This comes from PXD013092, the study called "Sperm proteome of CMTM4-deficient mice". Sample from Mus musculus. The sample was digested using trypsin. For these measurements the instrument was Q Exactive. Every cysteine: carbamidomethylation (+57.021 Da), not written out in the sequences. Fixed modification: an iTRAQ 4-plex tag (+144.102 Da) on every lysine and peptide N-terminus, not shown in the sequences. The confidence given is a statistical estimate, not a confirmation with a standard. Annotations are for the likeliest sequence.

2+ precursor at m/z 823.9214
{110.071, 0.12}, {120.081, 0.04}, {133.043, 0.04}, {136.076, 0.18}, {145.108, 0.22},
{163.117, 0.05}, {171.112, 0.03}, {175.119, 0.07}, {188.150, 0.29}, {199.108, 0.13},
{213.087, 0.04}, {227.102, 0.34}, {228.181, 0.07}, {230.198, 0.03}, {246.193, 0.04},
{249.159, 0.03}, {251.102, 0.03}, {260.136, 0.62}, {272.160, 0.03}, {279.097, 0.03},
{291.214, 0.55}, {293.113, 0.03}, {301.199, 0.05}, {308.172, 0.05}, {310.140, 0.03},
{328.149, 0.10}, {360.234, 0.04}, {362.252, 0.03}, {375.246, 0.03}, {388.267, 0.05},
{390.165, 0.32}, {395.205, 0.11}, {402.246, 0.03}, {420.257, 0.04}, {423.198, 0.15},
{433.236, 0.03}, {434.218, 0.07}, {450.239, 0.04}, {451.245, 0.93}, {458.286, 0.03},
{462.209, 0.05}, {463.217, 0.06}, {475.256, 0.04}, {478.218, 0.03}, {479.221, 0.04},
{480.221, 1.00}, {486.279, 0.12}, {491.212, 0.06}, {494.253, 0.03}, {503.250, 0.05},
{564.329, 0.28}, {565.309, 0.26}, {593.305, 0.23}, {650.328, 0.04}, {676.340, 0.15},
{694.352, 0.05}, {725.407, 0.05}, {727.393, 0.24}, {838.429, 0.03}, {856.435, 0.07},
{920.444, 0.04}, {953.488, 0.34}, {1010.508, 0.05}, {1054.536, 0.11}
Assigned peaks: 480.221 b(3); 451.245 y(2); 260.136 b(1); 291.214 y(1); 227.102 internal-PE; 953.488 y(6); 390.165 internal-PEY; 564.329 y(3); 565.309 a(4); 727.393 y(4); 593.305 b(4); 145.108 whole tag; 136.076 immonium Y; 676.340 b(5)-H2O; 423.198 b(2); 199.108 internal-TP; 1054.536 y(7); 395.205 a(2); 328.149 internal-TPE; 434.218 y(2)-NH3; 856.435 y(5); 491.212 internal-TPEY; 462.209 b(3)-H2O; 694.352 b(5); 503.250 internal-PEYI; 920.444 b(7); 133.043 immonium C(cam); 293.113 internal-EY; 272.160 internal-GIT; 310.140 internal-TPE-H2O; 171.112 internal-GI; 433.236 y(2)-H2O; 838.429 y(5)-H2O
Sequence: DYGITPEYICK
Match probability: 0.99
PTMs: only the fixed ones
Formula: C69[13C]6H115N15[15N]2O22S
Intensity explained: 80%
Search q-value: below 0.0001
From protein: Enkurin (Enkur, Q6SP97)
Location: 150-160